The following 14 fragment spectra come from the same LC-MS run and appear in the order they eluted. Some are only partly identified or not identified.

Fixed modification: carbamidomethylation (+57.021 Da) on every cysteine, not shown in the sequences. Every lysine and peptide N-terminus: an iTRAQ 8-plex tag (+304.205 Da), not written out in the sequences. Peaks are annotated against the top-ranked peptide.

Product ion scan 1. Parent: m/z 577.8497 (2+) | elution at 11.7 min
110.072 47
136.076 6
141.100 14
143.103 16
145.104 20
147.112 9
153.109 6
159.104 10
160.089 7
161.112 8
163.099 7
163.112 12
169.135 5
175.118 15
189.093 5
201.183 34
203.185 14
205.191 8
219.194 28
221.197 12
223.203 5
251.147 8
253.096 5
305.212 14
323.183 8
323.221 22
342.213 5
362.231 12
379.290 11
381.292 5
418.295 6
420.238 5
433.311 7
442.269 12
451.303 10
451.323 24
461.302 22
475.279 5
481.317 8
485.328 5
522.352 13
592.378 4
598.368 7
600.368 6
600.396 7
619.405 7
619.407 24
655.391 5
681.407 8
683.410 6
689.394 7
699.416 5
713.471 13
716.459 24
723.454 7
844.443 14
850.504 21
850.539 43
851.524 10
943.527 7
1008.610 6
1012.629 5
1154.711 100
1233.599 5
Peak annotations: no assignments
Top candidate: none found

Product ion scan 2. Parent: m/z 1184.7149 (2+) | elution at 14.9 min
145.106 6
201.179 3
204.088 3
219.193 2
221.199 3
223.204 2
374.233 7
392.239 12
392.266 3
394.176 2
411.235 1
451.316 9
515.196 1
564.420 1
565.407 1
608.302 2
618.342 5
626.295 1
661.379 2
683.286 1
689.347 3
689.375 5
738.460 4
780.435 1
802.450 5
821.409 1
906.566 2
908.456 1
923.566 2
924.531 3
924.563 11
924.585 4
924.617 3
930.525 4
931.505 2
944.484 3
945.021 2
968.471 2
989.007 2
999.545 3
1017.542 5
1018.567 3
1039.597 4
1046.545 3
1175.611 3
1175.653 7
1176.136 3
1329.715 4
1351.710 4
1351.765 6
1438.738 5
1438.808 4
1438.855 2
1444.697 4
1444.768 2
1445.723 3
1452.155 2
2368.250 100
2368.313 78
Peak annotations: no assignments
Top candidate: unidentified

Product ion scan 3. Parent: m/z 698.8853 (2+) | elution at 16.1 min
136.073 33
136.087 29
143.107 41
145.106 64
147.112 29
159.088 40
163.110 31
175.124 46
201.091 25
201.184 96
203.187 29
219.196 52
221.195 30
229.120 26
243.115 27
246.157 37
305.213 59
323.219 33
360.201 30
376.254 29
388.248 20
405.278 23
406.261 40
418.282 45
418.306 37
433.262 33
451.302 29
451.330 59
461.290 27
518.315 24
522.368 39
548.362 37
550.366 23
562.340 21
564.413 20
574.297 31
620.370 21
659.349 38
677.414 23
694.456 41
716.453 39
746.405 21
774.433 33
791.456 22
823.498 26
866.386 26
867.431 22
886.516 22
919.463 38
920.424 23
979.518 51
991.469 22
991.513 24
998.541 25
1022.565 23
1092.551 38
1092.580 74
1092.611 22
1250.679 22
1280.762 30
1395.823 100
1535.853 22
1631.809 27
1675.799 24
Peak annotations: 246.157: y2, 574.297: y5, 866.386: y7, 694.456: b3, 823.498: b4, 1022.565: b6, 305.213: whole tag
Top candidate: LLYEQAEAR - 0.65 or other - 0.35

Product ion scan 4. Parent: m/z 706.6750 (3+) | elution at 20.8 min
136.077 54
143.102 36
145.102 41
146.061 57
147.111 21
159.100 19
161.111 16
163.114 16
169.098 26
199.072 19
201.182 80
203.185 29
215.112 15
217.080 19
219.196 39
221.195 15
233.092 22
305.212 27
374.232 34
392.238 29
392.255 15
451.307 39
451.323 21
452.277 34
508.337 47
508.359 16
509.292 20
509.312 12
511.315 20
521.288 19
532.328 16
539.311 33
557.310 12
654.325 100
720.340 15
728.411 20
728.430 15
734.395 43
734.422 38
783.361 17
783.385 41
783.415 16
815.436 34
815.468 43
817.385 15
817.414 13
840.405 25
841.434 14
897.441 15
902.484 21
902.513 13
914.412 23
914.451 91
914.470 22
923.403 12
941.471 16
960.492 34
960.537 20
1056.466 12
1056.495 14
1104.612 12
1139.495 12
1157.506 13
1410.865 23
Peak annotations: 451.323: y1, 508.337: y2, 728.430: y4, 815.468: y5, 392.238: b1, 539.311: b2, 1139.495: b8-NH3, 511.315: a2, 136.077: immonium Y, 305.212: whole tag
Top candidate: SFNEGTDTFSGYGK - 0.60 or other - 0.40

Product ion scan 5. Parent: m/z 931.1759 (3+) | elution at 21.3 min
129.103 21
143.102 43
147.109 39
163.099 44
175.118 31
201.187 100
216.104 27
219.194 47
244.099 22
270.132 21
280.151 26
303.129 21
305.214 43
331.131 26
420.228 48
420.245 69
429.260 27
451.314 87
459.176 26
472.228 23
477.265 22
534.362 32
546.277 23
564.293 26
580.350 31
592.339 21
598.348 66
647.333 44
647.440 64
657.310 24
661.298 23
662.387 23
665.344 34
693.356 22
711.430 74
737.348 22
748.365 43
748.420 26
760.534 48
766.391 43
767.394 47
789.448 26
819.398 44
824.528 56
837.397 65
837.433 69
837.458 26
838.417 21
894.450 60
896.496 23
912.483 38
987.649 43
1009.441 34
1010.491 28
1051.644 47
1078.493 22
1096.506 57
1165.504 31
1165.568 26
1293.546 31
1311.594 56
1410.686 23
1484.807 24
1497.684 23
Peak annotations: no assignments
Top candidate: unassigned

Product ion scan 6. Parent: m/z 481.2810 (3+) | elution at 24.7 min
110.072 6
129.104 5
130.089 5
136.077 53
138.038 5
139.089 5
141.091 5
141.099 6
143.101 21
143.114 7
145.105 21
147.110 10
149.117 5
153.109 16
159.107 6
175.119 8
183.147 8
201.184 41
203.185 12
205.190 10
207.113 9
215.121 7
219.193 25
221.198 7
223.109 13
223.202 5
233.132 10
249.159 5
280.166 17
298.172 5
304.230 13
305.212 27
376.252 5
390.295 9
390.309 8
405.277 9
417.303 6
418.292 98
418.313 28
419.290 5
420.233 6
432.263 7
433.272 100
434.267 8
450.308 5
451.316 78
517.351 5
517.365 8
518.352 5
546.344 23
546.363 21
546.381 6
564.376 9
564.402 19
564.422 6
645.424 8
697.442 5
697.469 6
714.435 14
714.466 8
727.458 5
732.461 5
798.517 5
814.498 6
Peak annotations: no assignments
Top candidate: no confident match

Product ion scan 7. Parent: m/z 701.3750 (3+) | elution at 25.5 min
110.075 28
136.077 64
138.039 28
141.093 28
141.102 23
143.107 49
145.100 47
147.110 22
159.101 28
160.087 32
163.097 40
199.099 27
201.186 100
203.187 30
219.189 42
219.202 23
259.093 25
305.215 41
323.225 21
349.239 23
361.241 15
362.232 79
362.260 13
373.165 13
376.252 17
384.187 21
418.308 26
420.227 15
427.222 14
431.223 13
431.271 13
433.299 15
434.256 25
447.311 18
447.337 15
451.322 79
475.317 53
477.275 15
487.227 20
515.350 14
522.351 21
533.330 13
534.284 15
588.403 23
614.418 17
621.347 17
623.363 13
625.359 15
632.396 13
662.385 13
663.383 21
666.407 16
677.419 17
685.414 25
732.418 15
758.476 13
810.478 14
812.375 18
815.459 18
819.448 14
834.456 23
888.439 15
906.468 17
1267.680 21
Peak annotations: no assignments
Top candidate: no peptide assigned

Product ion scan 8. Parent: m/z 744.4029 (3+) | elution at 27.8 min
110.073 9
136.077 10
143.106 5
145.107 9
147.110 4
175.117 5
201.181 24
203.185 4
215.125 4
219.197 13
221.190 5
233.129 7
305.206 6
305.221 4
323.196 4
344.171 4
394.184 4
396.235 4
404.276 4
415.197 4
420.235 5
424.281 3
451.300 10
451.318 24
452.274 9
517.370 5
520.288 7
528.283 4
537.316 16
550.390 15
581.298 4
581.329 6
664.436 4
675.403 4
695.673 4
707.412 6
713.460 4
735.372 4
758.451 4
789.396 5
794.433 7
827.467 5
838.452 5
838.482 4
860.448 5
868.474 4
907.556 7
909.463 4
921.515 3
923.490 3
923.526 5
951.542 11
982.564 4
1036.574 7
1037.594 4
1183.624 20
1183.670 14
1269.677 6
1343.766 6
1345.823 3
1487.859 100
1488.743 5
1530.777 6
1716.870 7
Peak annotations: no assignments
Top candidate: not identified

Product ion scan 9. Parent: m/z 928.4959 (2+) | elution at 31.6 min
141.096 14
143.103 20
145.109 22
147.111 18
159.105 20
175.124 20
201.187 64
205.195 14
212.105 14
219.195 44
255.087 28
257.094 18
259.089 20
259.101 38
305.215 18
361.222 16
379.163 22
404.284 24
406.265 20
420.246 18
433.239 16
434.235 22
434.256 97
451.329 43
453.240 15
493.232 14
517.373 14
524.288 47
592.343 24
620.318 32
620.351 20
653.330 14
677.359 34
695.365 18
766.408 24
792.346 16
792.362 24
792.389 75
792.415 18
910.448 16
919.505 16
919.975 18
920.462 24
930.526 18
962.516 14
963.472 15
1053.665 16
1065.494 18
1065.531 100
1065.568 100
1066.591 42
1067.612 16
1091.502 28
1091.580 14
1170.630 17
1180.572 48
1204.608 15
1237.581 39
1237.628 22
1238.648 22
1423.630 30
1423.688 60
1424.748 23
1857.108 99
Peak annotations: 361.222: y3, 524.288: y4, 653.330: y5, 766.408: y6, 1065.568: y9, 434.256: b1, 620.351: b2, 677.359: b3, 406.265: a1, 592.343: a2, 919.975: prec-NH3++, 305.215: whole tag
Top candidate: EWGNGLEIEYVSR - 0.90
Elemental formula: C76[13C]7H126N21[15N]O26 | Protein: Glycosyltransferase (Ahy_A06g030590, A0A445CWL7) | Position in protein: 417-429 | Protein's organism: Arachis hypogaea | Stretches of unproven order: G5-E7, V11-R13

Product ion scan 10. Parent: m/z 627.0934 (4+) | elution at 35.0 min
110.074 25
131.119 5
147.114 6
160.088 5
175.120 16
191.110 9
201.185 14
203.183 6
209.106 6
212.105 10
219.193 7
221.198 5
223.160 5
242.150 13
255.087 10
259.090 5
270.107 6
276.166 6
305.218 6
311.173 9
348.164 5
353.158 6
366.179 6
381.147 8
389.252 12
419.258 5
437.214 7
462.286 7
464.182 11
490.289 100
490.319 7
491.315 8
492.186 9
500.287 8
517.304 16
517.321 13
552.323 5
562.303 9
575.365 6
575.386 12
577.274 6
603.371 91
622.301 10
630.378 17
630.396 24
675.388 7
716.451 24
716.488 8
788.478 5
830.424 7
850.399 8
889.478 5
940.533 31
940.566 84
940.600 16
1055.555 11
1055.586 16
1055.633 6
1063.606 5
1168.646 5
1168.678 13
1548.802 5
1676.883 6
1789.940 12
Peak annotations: 175.120: y1, 622.301: y12++, 419.258: b1, 490.289: b2, 603.371: b3, 830.424: b12++, 462.286: a2, 575.386: a3
Top candidate: NAIM[Oxidation]GIWRNPEGVSISEVGR - 0.30 or other - 0.70

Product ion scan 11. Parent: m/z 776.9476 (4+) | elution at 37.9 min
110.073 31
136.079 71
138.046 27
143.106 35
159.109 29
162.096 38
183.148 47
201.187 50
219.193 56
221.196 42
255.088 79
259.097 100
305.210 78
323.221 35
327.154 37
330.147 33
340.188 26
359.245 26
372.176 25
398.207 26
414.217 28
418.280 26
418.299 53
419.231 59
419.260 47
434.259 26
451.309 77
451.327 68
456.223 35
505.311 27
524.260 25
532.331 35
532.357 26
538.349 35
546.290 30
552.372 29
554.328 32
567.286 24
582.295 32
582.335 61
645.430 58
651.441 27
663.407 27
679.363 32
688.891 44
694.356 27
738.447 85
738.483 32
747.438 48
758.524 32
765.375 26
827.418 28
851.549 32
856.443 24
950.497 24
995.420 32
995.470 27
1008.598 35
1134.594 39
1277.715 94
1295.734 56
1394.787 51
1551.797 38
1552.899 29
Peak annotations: 451.327: y1, 552.372: y2, 651.441: y3, 738.483: y4, 851.549: y5, 418.299: b1, 1008.598: b6, 1295.734: b9, 1394.787: b10, 747.438: b11++, 582.335: y9-H2O++, 1277.715: b9-H2O, 688.891: b10-H2O++, 738.447: b11-H2O++, 419.231: internal-VVGY, 110.073: immonium H, 136.079: immonium Y
Top candidate: LPHLQDSVTVVGYPLGGDTISVTK - 0.90
Elemental formula: C126[13C]14H230N34[15N]2O42 | Stretches of unproven order: P2-D6, S7-T9, G12-T19

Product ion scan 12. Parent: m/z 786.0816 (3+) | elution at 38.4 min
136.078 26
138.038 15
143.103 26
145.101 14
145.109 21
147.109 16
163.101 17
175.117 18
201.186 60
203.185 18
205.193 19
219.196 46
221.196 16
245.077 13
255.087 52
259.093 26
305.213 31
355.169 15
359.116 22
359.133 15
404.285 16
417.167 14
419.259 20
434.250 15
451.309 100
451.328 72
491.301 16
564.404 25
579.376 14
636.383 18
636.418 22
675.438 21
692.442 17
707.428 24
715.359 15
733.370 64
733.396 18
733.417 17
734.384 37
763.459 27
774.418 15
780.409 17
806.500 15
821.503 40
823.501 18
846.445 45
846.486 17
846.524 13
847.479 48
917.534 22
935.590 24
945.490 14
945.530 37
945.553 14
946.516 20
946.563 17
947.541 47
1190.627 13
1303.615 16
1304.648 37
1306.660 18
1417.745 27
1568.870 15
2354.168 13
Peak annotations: no assignments
Top candidate: no reliable match

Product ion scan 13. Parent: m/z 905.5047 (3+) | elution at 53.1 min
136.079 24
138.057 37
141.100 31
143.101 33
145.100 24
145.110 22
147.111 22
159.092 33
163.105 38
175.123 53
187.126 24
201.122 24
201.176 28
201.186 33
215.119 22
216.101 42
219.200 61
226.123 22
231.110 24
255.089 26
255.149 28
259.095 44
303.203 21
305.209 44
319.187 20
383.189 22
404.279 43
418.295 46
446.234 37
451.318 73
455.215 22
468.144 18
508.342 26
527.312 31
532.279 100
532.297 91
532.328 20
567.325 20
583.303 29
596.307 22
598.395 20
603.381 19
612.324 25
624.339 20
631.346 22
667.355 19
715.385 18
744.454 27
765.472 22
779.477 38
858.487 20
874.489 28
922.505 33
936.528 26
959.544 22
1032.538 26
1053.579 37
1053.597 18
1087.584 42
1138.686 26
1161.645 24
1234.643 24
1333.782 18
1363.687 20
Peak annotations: 451.318: y1, 508.342: y2, 765.472: y5, 404.279: b1, 603.381: b3, 1161.645: b7, 159.092: immonium W
Top candidate: VAQWMLQVPGATSYIGSIGK - 0.45 or LEHNTKYYYEVGTGK - 0.05 or other - 0.50

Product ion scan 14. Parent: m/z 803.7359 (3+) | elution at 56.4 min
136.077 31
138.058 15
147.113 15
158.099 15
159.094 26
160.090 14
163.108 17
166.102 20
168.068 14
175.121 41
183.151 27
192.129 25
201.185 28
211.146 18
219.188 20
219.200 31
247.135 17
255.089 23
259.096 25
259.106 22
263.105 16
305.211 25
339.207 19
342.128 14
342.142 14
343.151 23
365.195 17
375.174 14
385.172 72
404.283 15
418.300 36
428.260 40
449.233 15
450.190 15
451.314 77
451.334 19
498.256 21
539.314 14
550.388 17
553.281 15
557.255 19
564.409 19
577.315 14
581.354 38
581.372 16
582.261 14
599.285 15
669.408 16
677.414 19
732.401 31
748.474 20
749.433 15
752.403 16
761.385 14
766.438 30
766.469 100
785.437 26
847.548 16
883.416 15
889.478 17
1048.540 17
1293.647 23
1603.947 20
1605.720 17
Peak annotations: no assignments
Top candidate: not identified

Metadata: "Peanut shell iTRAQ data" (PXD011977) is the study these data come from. Sample origin: Arachis hypogaea. Recorded for this sample: run type: fraction series; material: shell; extract: high-pH reversed-phase peptide fraction; itraq channels: mixed treatment conditions. Protease used: trypsin. Spectrometer: TripleTOF 5600.